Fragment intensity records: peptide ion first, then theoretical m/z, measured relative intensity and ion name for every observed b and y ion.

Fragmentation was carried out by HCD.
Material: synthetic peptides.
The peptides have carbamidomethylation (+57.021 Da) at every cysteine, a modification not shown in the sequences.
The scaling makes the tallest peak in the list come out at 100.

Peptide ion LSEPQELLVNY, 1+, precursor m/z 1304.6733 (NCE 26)
201.123 / 1 = b2
296.124 / 4 = y2
330.166 / 1 = b3
395.193 / 3 = y3
427.219 / 1 = b4
508.277 / 2 = y4
555.277 / 7 = b5
621.361 / 5 = y5
684.320 / 45 = b6
750.403 / 5 = y6
797.404 / 96 = b7
878.462 / 38 = y7
910.488 / 100 = b8
975.515 / 60 = y8
1009.556 / 90 = b9
1104.557 / 6 = y9
1123.599 / 25 = b10

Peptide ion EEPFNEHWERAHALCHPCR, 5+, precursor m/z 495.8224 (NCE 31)
175.119 / 19 = y1
216.605 / 39 = y3^2+
259.092 / 8 = b2
285.134 / 7 = y4^2+
335.150 / 12 = y2
421.692 / 2 = y6^2+
426.542 / 4 = y10^3+
432.202 / 100 = y3
457.210 / 8 = y7^2+
469.556 / 8 = y11^3+
531.582 / 26 = y12^3+
569.261 / 16 = y4
577.269 / 40 = y13^3+
620.283 / 15 = y14^3+
639.309 / 11 = y10^2+
658.297 / 45 = y15^3+
703.830 / 9 = y11^2+
707.320 / 48 = y16^3+
729.292 / 19 = y5
796.870 / 20 = y12^2+
842.376 / 11 = y6
865.399 / 9 = y13^2+
913.413 / 4 = y7
929.920 / 2 = y14^2+

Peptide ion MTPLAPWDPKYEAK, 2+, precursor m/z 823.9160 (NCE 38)
147.113 / 10 = y1
218.150 / 14 = y2
233.095 / 7 = b2
330.148 / 7 = b3
347.193 / 8 = y3
443.232 / 4 = b4
510.256 / 21 = y4
567.285 / 8 = y9^2+
602.803 / 6 = y10^2+
638.351 / 4 = y5
735.404 / 100 = y6
850.430 / 15 = y7
1036.510 / 9 = y8
1133.563 / 34 = y9
1204.600 / 7 = y10

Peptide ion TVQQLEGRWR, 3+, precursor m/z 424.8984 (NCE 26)
175.119 / 1 = y1
201.123 / 9 = b2
287.664 / 3 = y4^2+
329.182 / 1 = b3
352.185 / 5 = y5^2+
408.727 / 4 = y6^2+
472.757 / 12 = y7^2+
536.786 / 100 = y8^2+
574.321 / 1 = y4
586.320 / 8 = y9^2+

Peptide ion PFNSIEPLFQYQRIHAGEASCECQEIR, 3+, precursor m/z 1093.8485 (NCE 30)
175.119 / 8 = y1
245.128 / 16 = b2
288.203 / 5 = y2
359.171 / 23 = b3
446.203 / 15 = b4
559.287 / 3 = b5
688.330 / 13 = b6
705.335 / 2 = y5
773.822 / 3 = y13^2+
908.415 / 2 = y15^2+
935.984 / 3 = b15^2+
1053.976 / 8 = y17^2+
1081.440 / 2 = y8
1118.005 / 7 = y18^2+
1152.477 / 5 = y9
1191.539 / 6 = y19^2+
1248.081 / 2 = y20^2+
1288.105 / 8 = b22^2+
1296.608 / 100 = y21^2+
1338.541 / 2 = y11
1361.129 / 48 = y22^2+
1409.578 / 2 = y12
1417.671 / 9 = y23^2+
1461.187 / 12 = y24^2+
1518.208 / 13 = y25^2+
1591.743 / 2 = y26^2+

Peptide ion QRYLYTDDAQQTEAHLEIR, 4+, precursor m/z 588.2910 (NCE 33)
175.119 / 54 = y1
281.161 / 11 = b4^2+
288.203 / 52 = y2
334.198 / 13 = y5^2+
369.716 / 12 = y6^2+
417.246 / 22 = y3
434.238 / 12 = y7^2+
448.230 / 15 = b3
470.730 / 10 = b7^2+
484.762 / 18 = y8^2+
530.330 / 25 = y4
548.791 / 25 = y9^2+
561.314 / 100 = b4
612.820 / 15 = y10^2+
648.339 / 23 = y11^2+
667.389 / 42 = y5
724.378 / 81 = b5
738.426 / 40 = y6
741.366 / 37 = y18^3+
763.366 / 33 = y13^2+
813.890 / 22 = y14^2+
867.468 / 29 = y7
940.452 / 13 = b7
968.516 / 57 = y8

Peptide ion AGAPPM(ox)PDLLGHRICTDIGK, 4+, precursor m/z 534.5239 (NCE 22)
129.066 / 9 = b2
147.113 / 1 = y1
200.103 / 14 = b3
297.156 / 3 = b4
317.218 / 3 = y3
394.208 / 2 = b5
423.896 / 1 = y11^3+
461.591 / 2 = y12^3+
532.284 / 3 = y14^3+
533.293 / 1 = y5
541.244 / 2 = b6
550.287 / 1 = y9^2+
578.798 / 6 = y10^2+
613.647 / 16 = y16^3+
635.340 / 4 = y11^2+
645.997 / 100 = y17^3+
669.677 / 8 = y18^3+
688.684 / 4 = y19^3+
691.882 / 3 = y12^2+
797.922 / 8 = y14^2+
919.966 / 1 = y16^2+

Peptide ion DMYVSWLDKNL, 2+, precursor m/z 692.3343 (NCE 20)
132.102 / 13 = y1
246.145 / 33 = y2
247.075 / 52 = b2
374.240 / 13 = y3
410.138 / 100 = b3
438.235 / 1 = y7^2+
487.769 / 2 = y8^2+
489.267 / 27 = y4
509.206 / 55 = b4
569.301 / 25 = y9^2+
596.238 / 19 = b5
602.351 / 26 = y5
626.787 / 33 = b10^2+
782.318 / 9 = b6
788.430 / 26 = y6
875.462 / 84 = y7
895.402 / 14 = b7
974.531 / 33 = y8
1010.429 / 8 = b8
1137.594 / 23 = y9
1252.567 / 21 = b10

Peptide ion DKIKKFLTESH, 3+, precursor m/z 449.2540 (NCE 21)
156.077 / 21 = y1
237.103 / 2 = y4^2+
243.109 / 19 = y2
244.129 / 16 = b2
293.645 / 6 = y5^2+
307.205 / 18 = b5^2+
357.213 / 8 = b3
367.179 / 9 = y6^2+
372.151 / 5 = y3
380.739 / 26 = b6^2+
431.227 / 19 = y7^2+
437.281 / 46 = b7^2+
473.199 / 42 = y4
485.308 / 5 = b4
487.805 / 6 = b8^2+
495.274 / 22 = y8^2+
551.816 / 100 = y9^2+
552.327 / 61 = b9^2+
586.283 / 20 = y5
595.843 / 17 = b10^2+
613.403 / 7 = b5
733.352 / 12 = y6
861.446 / 4 = y7